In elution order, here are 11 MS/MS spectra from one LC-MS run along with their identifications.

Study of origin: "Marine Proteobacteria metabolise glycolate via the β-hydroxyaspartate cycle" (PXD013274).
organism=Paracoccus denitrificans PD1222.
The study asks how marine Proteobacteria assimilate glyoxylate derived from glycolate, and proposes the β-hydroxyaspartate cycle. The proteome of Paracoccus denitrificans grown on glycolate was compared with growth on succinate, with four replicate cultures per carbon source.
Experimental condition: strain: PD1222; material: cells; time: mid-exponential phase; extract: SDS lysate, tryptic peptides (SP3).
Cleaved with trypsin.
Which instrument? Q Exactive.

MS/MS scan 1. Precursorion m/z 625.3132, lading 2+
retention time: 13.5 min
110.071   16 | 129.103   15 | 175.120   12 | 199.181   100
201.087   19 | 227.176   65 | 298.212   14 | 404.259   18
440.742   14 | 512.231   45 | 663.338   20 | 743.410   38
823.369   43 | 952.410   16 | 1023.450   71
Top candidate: LLAEC[Carbamidomethyl]GSDKTR
Chance of being right: 99%
Modifications: carbamidomethylation on C5
Share of listed intensity explained: 84%
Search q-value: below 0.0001
Precursor neutral mass: 1248.612 Da
Residues the ladder does not order: G6-D8, K9-T10
Matched peaks: {"a2": 199.181, "y9": 1023.450, "b2": 227.176, "y9^2+": 512.231, "y7": 823.369, "y6": 663.338, "int(AE)": 201.087, "y3": 404.259, "y8": 952.410, "b3": 298.212, "y1": 175.120}

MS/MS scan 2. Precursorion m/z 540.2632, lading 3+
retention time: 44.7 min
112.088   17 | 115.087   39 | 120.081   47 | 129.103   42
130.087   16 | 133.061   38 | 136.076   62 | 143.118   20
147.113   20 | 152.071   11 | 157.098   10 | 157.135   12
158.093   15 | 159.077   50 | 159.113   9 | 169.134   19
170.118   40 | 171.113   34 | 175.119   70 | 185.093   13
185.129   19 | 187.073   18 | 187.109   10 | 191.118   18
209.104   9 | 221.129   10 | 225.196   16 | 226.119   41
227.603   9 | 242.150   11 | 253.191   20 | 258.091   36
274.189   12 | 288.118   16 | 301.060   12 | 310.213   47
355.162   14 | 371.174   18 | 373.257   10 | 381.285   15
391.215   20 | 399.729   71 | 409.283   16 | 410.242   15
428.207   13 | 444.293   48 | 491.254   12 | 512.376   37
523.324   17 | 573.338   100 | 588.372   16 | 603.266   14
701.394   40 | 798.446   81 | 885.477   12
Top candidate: TGESVEMSPQEAVVR
Chance of being right: 99%
Modifications: none
Share of listed intensity explained: 41%
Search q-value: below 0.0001
Precursor neutral mass: 1617.768 Da
Residues the ladder does not order: T1-G2, S4-E6
Matched peaks: {"y5": 573.338, "y7": 798.446, "y7^2+": 399.729, "y1": 175.119, "b2": 159.077, "y4": 444.293, "y6": 701.394, "y7-NH3^2+": 391.215, "Imm-R-NH3": 112.088, "b3": 288.118, "y1-NH3": 158.093, "b6": 603.266, "int(PQE)": 355.162, "y2": 274.189, "y8": 885.477, "y3": 373.257}

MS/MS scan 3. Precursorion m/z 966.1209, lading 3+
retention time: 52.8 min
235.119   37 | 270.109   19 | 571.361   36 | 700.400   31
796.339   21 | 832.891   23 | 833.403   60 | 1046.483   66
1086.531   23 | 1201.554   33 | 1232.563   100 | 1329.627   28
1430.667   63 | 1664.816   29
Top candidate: AC[Carbamidomethyl]EAGIGHHLWPHTQDAAEDEPVSIR
Chance of being right: 90%
Modifications: carbamidomethylation on C2
Share of listed intensity explained: 86%
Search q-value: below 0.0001
Precursor neutral mass: 2895.341 Da
Residues the ladder does not order: A1-H8, H9-L10, T14-Q15, A17-D20, P22-R26
Matched peaks: {"b11": 1232.563, "b10": 1046.483, "y13": 1430.667, "int(PH)": 235.119, "y5": 571.361, "y11": 1201.554, "y6": 700.400, "y15": 1664.816, "b12": 1329.627, "y10": 1086.531, "y15^2+": 832.891, "b8": 796.339}

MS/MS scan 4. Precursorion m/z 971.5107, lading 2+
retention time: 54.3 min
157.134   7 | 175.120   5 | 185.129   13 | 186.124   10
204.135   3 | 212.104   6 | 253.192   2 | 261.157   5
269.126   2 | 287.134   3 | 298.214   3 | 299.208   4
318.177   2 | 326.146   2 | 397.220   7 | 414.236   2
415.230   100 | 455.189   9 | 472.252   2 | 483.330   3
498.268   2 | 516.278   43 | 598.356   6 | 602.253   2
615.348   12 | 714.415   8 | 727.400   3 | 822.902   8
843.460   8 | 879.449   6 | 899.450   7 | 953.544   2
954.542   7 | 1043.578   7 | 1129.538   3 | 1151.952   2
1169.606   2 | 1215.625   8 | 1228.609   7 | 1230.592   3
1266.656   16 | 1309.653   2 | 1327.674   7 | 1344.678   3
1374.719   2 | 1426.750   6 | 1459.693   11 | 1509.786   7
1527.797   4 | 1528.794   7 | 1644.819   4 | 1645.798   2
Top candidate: ALIGKDEGDSIEVVTPGGGK
Chance of being right: 99%
Modifications: none
Share of listed intensity explained: 81%
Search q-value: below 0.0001
Precursor neutral mass: 1941.007 Da
Residues the ladder does not order: A1-L2, G4-K5, G8-D9, S10-I11, G19-K20
Matched peaks: {"y5": 415.230, "y6": 516.278, "b2": 185.129, "y7": 615.348, "y15": 1459.693, "y2-H2O": 186.124, "y13": 1215.625, "y8": 714.415, "y9": 843.460, "y17^2+": 822.902, "b9": 899.450, "b12": 1228.609, "b13": 1327.674, "a2": 157.134, "y11": 1043.578, "b15-H2O": 1509.786, "y18^2+": 879.449, "int(PGG)": 212.104, "b14": 1426.750, "b6": 598.356, "y3": 261.157, "y17": 1644.819, "int(IGK)": 299.208, "b15": 1527.797, "b7": 727.400, "b3": 298.214, "y2": 204.135, "y14": 1344.678, "b5": 483.330, "b13-H2O": 1309.653, "y4": 318.177, "int(PGGG)": 269.126, "y6-H2O": 498.268, "int(IGKD)": 414.236}

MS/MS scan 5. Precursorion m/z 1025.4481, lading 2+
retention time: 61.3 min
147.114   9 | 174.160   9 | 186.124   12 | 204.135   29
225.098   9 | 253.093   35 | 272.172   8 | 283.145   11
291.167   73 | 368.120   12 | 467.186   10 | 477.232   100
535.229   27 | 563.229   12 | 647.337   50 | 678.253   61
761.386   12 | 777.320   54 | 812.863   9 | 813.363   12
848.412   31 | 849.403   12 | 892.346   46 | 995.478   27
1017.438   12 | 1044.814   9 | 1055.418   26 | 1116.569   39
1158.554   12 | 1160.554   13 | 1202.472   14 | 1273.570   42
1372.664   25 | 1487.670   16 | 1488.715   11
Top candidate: FYDHDVDYFSNGIGESGK
Chance of being right: 99%
Modifications: none
Share of listed intensity explained: 87%
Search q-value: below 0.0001
Precursor neutral mass: 2048.882 Da
Residues the ladder does not order: F1-D3, G12-I13, G14-E15
Matched peaks: {"y5": 477.232, "y3": 291.167, "b5": 678.253, "b6": 777.320, "y7": 647.337, "b7": 892.346, "y12": 1273.570, "int(DH)": 253.093, "y9": 848.412, "y2": 204.135, "y10": 995.478, "a4": 535.229, "b8": 1055.418, "y13": 1372.664, "y14": 1487.670, "b9": 1202.472, "y8": 761.386, "y15^2+ M+1": 813.363, "b4": 563.229, "int(DHD)": 368.120, "y2-H2O": 186.124, "y11": 1158.554, "a2": 283.145, "int(DHDV)": 467.186, "int(DH-CO)": 225.098, "y15^2+": 812.863, "y1": 147.114}

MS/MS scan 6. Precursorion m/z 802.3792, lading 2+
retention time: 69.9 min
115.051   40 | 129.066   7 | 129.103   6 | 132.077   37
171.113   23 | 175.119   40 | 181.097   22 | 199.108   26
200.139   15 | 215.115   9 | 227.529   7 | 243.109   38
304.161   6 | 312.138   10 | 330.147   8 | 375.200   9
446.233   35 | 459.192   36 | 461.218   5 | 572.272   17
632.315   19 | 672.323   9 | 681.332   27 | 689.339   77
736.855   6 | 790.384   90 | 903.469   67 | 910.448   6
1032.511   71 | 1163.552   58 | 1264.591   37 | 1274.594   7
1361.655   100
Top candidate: GGQPTMELTGWAAER
Chance of being right: 99%
Modifications: none
Share of listed intensity explained: 89%
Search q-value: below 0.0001
Precursor neutral mass: 1602.744 Da
Residues the ladder does not order: none
Matched peaks: {"y12": 1361.655, "y7": 790.384, "y6": 689.339, "y9": 1032.511, "y8": 903.469, "y10": 1163.552, "b2": 115.051, "y1": 175.119, "b3": 243.109, "y11": 1264.591, "int(PTME)": 459.192, "y4": 446.233, "y12^2+": 681.332, "int(PT)": 199.108, "int(PT-CO)": 171.113, "int(PT-H2O)": 181.097, "y5": 632.315, "int(PTMEL)": 572.272, "int(PTM-H2O)": 312.138, "a3": 215.115, "y3": 375.200, "int(PTM)": 330.147, "y2": 304.161}

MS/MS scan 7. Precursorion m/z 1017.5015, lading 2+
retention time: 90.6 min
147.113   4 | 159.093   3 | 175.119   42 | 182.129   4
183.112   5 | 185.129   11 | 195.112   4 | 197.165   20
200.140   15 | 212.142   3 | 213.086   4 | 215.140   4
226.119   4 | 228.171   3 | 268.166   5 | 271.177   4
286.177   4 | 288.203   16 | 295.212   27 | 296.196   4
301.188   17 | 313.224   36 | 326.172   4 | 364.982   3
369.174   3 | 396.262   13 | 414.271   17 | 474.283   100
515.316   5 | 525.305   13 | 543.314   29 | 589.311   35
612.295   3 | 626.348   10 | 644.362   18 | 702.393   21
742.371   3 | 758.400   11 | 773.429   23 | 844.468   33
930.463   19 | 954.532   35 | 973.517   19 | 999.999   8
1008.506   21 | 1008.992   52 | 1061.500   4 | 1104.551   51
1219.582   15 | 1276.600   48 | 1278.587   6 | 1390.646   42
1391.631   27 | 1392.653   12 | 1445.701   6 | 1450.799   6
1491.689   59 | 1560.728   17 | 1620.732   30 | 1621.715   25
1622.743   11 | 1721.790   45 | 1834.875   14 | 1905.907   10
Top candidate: KALTETNGDMEAAIDWLR
Chance of being right: 99%
Modifications: none
Share of listed intensity explained: 82%
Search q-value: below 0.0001
Precursor neutral mass: 2032.988 Da
Residues the ladder does not order: none
Matched peaks: {"y3": 474.283, "y13": 1491.689, "p-NH3^2+": 1008.992, "y9": 1104.551, "y11": 1276.600, "y15": 1721.790, "y1": 175.119, "y12": 1390.646, "b3": 313.224, "y4": 589.311, "y7": 844.468, "y14": 1620.732, "b5": 543.314, "b3-H2O": 295.212, "y6": 773.429, "y5": 702.393, "p-H2O^2+": 1008.506, "b9": 930.463, "y8": 973.517, "b6": 644.362, "b4": 414.271, "b15": 1560.728, "y2": 288.203, "b2": 200.140, "y10": 1219.582, "y16": 1834.875, "b5-H2O": 525.305, "b4-H2O": 396.262, "int(AL)": 185.129, "b7": 758.400, "y17": 1905.907, "b6-H2O": 626.348, "b14": 1445.701, "int(ALT-H2O)": 268.166, "b2-NH3": 183.112, "a5": 515.316, "b10": 1061.500, "b2-H2O": 182.129, "y2-NH3": 271.177, "int(LT)": 215.140, "int(ALT)": 286.177, "b3-NH3": 296.196, "Imm-W": 159.093}

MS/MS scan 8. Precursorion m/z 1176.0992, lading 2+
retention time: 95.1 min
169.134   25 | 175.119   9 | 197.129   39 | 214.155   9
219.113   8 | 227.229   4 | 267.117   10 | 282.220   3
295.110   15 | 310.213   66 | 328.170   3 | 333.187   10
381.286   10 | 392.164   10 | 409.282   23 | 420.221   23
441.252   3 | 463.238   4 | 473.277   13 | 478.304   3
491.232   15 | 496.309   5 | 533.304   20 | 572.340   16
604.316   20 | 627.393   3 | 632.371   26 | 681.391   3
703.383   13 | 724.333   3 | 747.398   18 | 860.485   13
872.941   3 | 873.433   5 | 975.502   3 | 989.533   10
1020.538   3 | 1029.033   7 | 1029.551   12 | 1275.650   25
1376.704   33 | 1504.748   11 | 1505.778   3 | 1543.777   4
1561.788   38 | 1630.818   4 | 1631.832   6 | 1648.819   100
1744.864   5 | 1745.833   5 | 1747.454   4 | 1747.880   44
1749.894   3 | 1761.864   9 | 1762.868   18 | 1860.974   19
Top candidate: YMPVLVSGQTTGQEIDVLSGTR
Chance of being right: 99%
Modifications: none
Share of listed intensity explained: 82%
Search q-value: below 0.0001
Precursor neutral mass: 2350.184 Da
Residues the ladder does not order: Y1-M2, T11-Q13, G20-T21
Matched peaks: {"y16": 1648.819, "int(PVL)": 310.213, "y17": 1747.880, "int(PV)": 197.129, "y15": 1561.788, "y13": 1376.704, "y6": 632.371, "int(PV-CO)": 169.134, "y12": 1275.650, "y4": 420.221, "int(PVLV)": 409.282, "y5": 533.304, "b5": 604.316, "y18": 1860.974, "y7": 747.398, "b2": 295.110, "b4": 491.232, "b6": 703.383, "y8": 860.485, "y14": 1504.748, "b3": 392.164, "a2": 267.117, "y9": 989.533, "y3": 333.187, "y1": 175.119, "y20^2+": 1029.033, "y16-H2O M+1": 1631.832, "y15-H2O": 1543.777, "a4": 463.238, "y16-H2O": 1630.818, "y20-NH3^2+": 1020.538, "int(MPV)": 328.170, "b9": 975.502, "int(MPVL)": 441.252}

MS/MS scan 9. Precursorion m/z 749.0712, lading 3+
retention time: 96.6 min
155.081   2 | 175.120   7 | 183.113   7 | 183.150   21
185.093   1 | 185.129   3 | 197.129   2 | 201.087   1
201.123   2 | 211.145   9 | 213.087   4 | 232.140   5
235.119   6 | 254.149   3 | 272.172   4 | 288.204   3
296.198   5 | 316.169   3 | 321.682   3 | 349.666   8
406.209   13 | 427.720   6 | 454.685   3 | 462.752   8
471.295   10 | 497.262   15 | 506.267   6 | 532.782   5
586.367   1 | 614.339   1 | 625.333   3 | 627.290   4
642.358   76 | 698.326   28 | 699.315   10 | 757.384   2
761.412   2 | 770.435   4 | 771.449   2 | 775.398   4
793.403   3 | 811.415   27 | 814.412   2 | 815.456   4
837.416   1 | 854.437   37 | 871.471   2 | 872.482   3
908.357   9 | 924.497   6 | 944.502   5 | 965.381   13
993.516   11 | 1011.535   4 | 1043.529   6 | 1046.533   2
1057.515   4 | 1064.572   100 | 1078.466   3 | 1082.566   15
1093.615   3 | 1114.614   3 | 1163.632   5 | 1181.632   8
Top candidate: HPYTQALLSAVPIPDPQLER
Chance of being right: 99%
Modifications: none
Share of listed intensity explained: 78%
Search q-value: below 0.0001
Precursor neutral mass: 2244.192 Da
Residues the ladder does not order: H1-P2, Y3-Q5, P12-I13, P16-E19
Matched peaks: {"y9": 1064.572, "y5": 642.358, "y7": 854.437, "b6": 698.326, "b7": 811.415, "int(PI-CO)": 183.150, "b10": 1082.566, "b9-H2O^2+": 497.262, "b7^2+": 406.209, "b9-H2O": 993.516, "int(PI)": 211.145, "b11": 1181.632, "b8^2+": 462.752, "b6^2+": 349.666, "int(LS-H2O)": 183.113, "y1": 175.120, "b8": 924.497, "y7^2+": 427.720, "b9^2+": 506.267, "b2": 235.119, "y10": 1163.632, "int(PD)": 213.087, "b9": 1011.535, "b5": 627.290, "y5^2+": 321.682, "b7-H2O": 793.403, "int(AL)": 185.129, "y5-NH3": 625.333, "y6": 757.384, "int(VP)": 197.129, "int(LS)": 201.123, "int(PD-CO)": 185.093, "y7-NH3": 837.416}

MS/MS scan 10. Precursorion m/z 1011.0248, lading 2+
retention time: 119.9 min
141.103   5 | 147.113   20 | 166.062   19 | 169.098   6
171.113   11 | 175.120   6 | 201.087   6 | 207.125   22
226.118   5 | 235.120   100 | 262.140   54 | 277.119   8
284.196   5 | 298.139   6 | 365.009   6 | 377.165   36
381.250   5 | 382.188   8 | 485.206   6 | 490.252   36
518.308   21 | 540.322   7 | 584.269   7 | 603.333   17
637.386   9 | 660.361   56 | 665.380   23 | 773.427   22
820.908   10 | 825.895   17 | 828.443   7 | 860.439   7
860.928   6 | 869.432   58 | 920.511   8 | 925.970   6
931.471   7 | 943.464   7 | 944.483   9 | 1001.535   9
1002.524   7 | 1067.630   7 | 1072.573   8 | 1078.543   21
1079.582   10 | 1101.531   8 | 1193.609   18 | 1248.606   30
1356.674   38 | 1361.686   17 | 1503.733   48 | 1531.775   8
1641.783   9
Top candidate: LGLPHFYDSAFIGLLDDK
Chance of being right: 99%
Modifications: none
Share of listed intensity explained: 80%
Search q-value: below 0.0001
Precursor neutral mass: 2020.035 Da
Residues the ladder does not order: L1-G2, S9-A10
Matched peaks: {"int(PH)": 235.120, "y15^2+": 869.432, "y6": 660.361, "y2": 262.140, "y13": 1503.733, "y12": 1356.674, "y3": 377.165, "y4": 490.252, "b11": 1248.606, "b6": 665.380, "y7": 773.427, "int(PH-CO)": 207.125, "b5": 518.308, "y1": 147.113, "y11": 1193.609, "y5": 603.333, "b12": 1361.686, "b2": 171.113, "y14^2+": 820.908, "a6": 637.386, "int(PHF)": 382.188, "y8": 920.511, "b10": 1101.531, "b14": 1531.775, "b7": 828.443, "b8": 943.464, "y15-H2O^2+": 860.439, "p-NH3^2+": 1002.524, "y15-NH3^2+": 860.928, "y16^2+": 925.970, "b4": 381.250, "b3": 284.196}

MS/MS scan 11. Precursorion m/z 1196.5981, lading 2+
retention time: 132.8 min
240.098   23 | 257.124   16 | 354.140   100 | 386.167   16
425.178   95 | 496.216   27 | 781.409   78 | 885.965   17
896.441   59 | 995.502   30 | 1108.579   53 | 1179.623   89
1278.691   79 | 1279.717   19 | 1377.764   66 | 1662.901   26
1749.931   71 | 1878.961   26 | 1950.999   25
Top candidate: EQNAAESGDIVVALVDGYEATLK
Chance of being right: 90%
Modifications: none
Share of listed intensity explained: 93%
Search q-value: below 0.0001
Precursor neutral mass: 2391.182 Da
Residues the ladder does not order: E1-A5, G8-I10, G17-K23
Matched peaks: {"b3-H2O": 354.140, "b4-H2O": 425.178, "y11": 1179.623, "y12": 1278.691, "y7": 781.409, "y17": 1749.931, "y13": 1377.764, "y8": 896.441, "y10": 1108.579, "y9": 995.502, "b5-H2O": 496.216, "y18": 1878.961, "y16": 1662.901, "b2-H2O": 240.098, "int(NAA)": 257.124, "int(NAAE)": 386.167}